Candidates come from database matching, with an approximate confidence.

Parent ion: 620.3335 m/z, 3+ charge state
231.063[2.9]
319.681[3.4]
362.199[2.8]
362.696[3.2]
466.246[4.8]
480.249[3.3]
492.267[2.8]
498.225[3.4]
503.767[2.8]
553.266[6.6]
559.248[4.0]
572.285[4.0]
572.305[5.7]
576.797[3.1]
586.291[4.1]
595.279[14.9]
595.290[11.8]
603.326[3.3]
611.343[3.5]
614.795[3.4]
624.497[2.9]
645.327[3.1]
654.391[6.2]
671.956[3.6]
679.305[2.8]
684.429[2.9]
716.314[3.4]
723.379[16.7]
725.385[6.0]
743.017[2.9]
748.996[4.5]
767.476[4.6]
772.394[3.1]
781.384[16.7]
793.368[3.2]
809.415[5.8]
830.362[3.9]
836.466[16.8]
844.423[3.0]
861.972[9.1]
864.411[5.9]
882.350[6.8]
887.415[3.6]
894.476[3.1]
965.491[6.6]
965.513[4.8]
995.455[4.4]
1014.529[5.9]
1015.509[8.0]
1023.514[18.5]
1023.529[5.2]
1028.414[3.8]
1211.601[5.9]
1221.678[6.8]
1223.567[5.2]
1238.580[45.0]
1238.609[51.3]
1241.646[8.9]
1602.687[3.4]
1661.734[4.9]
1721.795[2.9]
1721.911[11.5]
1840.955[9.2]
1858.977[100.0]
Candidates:
- HGKETIDLEIKEQYR	near certain, 99%
Mods: none | Molecular formula: C81H131N23O27 | Bonds covered: 8 of 14 | Protein: Peptidase T (pepT, A0A3M7TBY1) | Position in protein: 318-332 | Taxon: Chryseobacterium nematophagum
Assignments: y5++ (362.199) | y3 (466.246) | b5 (553.266) | y4 (595.279) | y5 (723.379) | b7 (781.384) | y6 (836.466) | b8 (894.476) | y7 (965.513) | b9 (1023.514) | y14 (1721.911) | parent (1858.977)

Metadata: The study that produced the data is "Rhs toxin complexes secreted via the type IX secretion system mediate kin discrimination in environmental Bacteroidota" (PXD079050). Sampled organism(s): Chryseobacterium nematophagum. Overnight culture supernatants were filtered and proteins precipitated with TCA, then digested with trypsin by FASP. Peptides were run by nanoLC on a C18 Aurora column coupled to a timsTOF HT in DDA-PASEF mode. Sample details: material: culture supernatant (secreted proteins); time: overnight culture; extract: TCA precipitation. Protease used: trypsin. Spectra from timsTOF HT.